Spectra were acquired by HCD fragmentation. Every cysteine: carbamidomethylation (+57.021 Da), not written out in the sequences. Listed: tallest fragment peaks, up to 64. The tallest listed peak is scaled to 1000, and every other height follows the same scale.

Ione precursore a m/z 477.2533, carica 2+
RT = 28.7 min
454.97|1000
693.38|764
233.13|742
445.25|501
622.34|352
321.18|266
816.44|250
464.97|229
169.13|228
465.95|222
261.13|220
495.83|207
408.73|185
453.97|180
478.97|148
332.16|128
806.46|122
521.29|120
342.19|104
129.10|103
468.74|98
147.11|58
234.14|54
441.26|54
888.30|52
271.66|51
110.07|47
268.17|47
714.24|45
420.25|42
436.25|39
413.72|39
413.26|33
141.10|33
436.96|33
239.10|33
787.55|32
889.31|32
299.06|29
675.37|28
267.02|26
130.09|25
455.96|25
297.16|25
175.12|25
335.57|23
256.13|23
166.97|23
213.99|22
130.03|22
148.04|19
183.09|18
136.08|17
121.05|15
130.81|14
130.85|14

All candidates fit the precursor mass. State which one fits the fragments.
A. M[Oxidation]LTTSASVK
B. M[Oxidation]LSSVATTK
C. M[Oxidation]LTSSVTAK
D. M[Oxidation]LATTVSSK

Answer: D, M[Oxidation]LATTVSSK. Ion types: b and y; matched: 4 for A, 5 for B, 4 for C and 10 for D.

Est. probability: 99%
Annotation:
* 147.11 = y1
* 234.14 = y2
* 321.18 = y3
* 420.25 = y4
* 521.29 = y5
* 622.34 = y6
* 693.38 = y7
* 806.46 = y8
* 261.13 = b2
* 332.16 = b3
* 129.10 = y1-H2O
* 130.09 = y1-NH3
* 675.37 = y7-H2O
* 268.17 = b3-CH4SO
* 233.13 = a2
* 445.25 = prec-CH4SO 2+
* 468.74 = prec-NH3 2+